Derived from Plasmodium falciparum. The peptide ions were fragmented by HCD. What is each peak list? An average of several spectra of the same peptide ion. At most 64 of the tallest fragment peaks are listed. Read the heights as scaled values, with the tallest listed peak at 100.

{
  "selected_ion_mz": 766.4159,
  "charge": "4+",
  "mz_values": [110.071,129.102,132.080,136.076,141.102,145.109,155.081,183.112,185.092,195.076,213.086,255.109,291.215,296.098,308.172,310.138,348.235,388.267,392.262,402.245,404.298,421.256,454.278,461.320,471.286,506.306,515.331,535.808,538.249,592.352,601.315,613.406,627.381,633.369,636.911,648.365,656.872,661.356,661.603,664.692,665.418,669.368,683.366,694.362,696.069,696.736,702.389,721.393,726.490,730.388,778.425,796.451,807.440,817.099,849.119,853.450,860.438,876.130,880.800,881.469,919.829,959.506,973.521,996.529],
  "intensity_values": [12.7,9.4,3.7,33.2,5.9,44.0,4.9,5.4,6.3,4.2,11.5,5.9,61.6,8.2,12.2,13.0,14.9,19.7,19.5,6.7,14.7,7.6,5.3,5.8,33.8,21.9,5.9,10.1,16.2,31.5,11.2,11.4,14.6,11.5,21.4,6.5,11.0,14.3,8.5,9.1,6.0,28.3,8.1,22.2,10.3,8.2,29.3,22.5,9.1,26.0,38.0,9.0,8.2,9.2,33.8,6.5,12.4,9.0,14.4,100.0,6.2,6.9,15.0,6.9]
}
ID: (+144.10)-YLPPDVEIK(+144.10)YDEELEK(+144.10)YNTK(+144.10) [99%]
Modified residues: an iTRAQ 4-plex tag on the N-terminus, an iTRAQ 4-plex tag on K9, an iTRAQ 4-plex tag on K16 and an iTRAQ 4-plex tag on K20
Fragment annotation: 136.076 (immonium Y), 145.109 (cleaved tag), 185.092 (internal PD-CO), 213.086 (internal PD), 291.215 (y(1)), 308.172 (b(1)), 310.138 (internal PPD), 392.262 (y(2)), 402.245 (internal EK(+144.10)), 421.256 (b(2)), 471.286 (y(5)++), 506.306 (y(3)), 515.331 (internal EIK(+144.10)), 535.808 (y(6)++), 538.249 (internal PPDVE), 592.352 (y(7)++), 656.872 (y(8)++), 661.356 (y(18)++++), 661.603 (y(18)++++ 13C), 664.692 (y(12)+++), 669.368 (y(4)), 702.389 (y(13)+++), 721.393 (y(9)++), 730.388 (b(5)), 778.425 (y(15)+++), 849.119 (y(17)+++), 860.438 (y(11)++), 881.469 (y(18)+++), 996.529 (y(12)++)